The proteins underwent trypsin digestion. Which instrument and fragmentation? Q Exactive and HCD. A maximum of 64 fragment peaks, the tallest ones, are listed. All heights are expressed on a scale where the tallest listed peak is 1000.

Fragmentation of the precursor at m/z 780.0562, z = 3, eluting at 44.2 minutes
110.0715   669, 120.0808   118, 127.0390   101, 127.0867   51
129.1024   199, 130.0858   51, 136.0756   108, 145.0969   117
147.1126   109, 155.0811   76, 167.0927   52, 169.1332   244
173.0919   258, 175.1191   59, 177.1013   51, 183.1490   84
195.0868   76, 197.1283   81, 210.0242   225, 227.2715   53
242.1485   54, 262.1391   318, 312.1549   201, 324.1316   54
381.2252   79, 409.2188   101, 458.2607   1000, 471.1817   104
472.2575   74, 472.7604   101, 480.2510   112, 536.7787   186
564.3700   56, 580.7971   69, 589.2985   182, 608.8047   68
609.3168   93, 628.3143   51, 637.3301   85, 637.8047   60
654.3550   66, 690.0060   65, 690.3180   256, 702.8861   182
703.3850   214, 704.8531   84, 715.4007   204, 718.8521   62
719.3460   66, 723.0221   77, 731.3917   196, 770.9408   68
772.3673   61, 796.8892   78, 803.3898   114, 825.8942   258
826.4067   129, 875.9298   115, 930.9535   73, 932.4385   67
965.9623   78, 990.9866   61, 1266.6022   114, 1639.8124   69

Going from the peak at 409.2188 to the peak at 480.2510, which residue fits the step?
Taking the difference yields 71.0322, in agreement with alanine (A), residue mass 71.0371.

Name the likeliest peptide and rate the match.
TAVHAGVIGHESGGYVDVMPVDK
Est. probability: 0.99

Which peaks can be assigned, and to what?
ion	m/z
immonium H	110.0715
y1-H2O	129.1024
y1-NH3	130.0858
immonium Y	136.0756
a2	145.0969
y1	147.1126
b2-H2O	155.0811
int GH-CO	167.0927
int PV-CO	169.1332
b2	173.0919
int GH	195.0868
int PV	197.1283
y2	262.1391
int PVD	312.1549
int GHE	324.1316
a4	381.2252
b4	409.2188
y4	458.2607
b10²⁺	472.2575
b5	480.2510
b11²⁺	536.7787
y5	589.2985
b13²⁺	608.8047
b14-H2O²⁺	628.3143
b15²⁺	718.8521
y7	803.3898
b17²⁺	825.8942
y12	1266.6022

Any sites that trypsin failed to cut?
Count: 0.

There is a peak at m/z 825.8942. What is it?
Ion b17²⁺ is the peak at m/z 825.8942: the first 17 residues (TAVHAGVIGHESGGYVD), charge 2+.

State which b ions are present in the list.
b2, b4, b5, b10, b11, b13, b15 and b17.

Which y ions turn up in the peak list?
y1, y2, y4, y5, y7 and y12.